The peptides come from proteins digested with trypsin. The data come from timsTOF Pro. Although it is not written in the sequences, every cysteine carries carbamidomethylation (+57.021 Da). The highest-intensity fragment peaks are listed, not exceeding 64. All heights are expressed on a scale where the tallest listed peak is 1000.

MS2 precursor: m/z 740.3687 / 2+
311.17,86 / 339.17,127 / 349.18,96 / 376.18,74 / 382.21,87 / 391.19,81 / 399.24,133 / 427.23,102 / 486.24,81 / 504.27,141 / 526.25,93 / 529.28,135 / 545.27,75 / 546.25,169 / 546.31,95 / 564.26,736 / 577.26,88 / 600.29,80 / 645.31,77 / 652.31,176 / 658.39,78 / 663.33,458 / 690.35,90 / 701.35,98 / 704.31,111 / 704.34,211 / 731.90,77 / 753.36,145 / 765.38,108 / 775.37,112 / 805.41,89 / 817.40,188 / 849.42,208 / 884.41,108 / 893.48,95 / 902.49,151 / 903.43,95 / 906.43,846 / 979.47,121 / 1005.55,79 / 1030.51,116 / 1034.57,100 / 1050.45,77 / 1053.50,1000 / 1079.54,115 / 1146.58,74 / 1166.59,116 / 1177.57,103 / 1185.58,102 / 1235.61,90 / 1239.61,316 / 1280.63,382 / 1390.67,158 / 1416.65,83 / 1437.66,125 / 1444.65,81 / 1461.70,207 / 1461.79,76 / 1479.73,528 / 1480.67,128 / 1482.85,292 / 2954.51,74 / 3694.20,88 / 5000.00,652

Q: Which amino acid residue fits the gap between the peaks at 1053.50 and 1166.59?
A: The gap equals 113.09 and corresponds to leucine or isoleucine (L/I), which has a residue mass of 113.08.

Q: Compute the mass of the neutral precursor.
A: Subtract 1.00728 from the m/z and multiply the result by 2: 1478.723 Da.

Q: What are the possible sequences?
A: {"AQGGIFGWVSQSDK": "99%"}

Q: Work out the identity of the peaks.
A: y3+ at 349.18; y5+ at 564.26; y6+ at 663.33; y7+ at 849.42; y8+ at 906.43; y9+ at 1053.50; y10+ at 1166.59; y12+ at 1280.63; b5+ at 427.23; b8+ at 817.40; y5-H2O+ at 546.25; y13-H2O+ at 1390.67; a5+ at 399.24; parent+ at 1479.73

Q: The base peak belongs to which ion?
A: That peak, m/z 1053.50, is y9+: the last 9 residues (FGWVSQSDK), charge 1+.